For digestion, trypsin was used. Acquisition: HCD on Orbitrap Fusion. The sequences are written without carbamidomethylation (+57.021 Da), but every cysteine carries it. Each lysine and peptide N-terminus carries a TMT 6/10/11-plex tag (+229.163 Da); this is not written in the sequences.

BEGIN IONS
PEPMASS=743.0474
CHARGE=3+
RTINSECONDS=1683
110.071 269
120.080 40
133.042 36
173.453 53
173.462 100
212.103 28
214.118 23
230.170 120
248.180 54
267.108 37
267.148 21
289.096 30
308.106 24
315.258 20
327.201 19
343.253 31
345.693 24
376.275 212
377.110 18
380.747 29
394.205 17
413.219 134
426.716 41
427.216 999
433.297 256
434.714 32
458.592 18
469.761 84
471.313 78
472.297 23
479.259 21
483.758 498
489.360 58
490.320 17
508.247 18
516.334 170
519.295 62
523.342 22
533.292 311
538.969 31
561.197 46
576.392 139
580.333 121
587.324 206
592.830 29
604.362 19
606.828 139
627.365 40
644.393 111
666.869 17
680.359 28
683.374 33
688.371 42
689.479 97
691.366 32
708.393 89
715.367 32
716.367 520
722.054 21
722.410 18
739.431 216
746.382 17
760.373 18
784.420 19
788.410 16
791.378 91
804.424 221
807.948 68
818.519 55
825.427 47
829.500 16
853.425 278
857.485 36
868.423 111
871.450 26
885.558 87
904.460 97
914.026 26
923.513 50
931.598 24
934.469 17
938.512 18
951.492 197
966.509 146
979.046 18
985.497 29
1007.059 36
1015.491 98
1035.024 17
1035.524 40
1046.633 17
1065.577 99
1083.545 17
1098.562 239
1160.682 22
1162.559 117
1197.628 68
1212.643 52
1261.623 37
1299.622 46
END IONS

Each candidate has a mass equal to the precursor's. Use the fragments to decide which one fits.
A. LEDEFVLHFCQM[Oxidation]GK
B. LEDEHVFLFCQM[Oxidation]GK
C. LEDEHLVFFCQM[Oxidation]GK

Answer: C
Per candidate, the matched b and y ions number 16 for A, 18 for B and 24 for C.

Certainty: near certain
What each peak is: 110.07 immonium H; 120.08 immonium F; 133.04 immonium C(cam); 230.17 intact tag; 267.11 int EH; 289.10 int CQ; 308.11 int FC; 315.26 a1; 343.25 b1; 376.28 y1; 427.22 b5^2; 433.30 y2; 434.71 y5^2; 472.30 b2; 479.26 int EHLV; 483.76 b6^2; 508.25 y6^2; 516.33 y3-CH4SO; 533.29 b7^2; 580.33 y3; 587.32 b3; 606.83 b8^2; 644.39 y4-CH4SO; 680.36 b9^2; 688.37 a4; 691.37 y4-NH3; 708.39 y4; 716.37 b4; 760.37 b10^2; 804.42 y5-CH4SO; 825.43 a5; 853.43 b5; 868.42 y5; 938.51 a6; 951.49 y6-CH4SO; 966.51 b6; 1015.49 y6; 1065.58 b7; 1098.56 y7-CH4SO; 1162.56 y7; 1197.63 y8-CH4SO; 1212.64 b8; 1261.62 y8